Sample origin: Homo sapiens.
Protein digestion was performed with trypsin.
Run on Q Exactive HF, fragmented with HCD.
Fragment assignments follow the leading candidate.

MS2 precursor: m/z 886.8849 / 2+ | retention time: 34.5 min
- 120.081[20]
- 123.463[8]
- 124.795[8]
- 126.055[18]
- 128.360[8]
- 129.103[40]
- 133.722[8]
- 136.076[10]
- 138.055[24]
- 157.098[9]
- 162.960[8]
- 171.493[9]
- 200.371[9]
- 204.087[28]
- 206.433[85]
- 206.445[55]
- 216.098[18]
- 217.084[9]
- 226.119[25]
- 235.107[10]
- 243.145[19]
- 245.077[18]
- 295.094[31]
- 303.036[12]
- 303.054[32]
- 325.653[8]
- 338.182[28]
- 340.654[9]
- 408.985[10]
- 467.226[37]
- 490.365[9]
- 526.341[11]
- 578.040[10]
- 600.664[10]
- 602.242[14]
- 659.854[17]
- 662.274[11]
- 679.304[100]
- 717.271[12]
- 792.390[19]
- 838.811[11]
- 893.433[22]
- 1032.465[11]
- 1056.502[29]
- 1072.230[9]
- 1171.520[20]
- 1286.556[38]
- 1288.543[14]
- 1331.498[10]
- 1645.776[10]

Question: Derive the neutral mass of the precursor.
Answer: 1771.755 Da, i.e. (m/z − 1.00728) × 2.

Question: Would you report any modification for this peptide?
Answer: Negative.

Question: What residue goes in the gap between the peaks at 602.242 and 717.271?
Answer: Measured gap 115.029 versus residue mass 115.027: a match to aspartate (D).

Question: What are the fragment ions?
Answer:
ion	m/z
y2 +YR	338.182
y3 +E	467.226
y5 +PD	679.304
y6 +I	792.390
y7 +T	893.433
y8 +Y	1056.502
y9 +D	1171.520
y10 +D	1286.556
b2 +DE	245.077
b5 +NKD	602.242
b6 +D	717.271
y5-NH3	662.274
b11-H2O	1288.543
a2	217.084
Imm-Y	136.076

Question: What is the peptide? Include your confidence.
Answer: DENKDDYTIPDEYR
Confidence in the match: 0.99

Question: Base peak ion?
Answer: The ion observed at m/z 679.304 is y5. It represents the last 5 residues (PDEYR), charge 1+.

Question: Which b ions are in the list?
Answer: b2, b5 and b6.

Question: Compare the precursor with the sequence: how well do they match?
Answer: A theoretical m/z of 886.8841 puts the error at +0.9 ppm.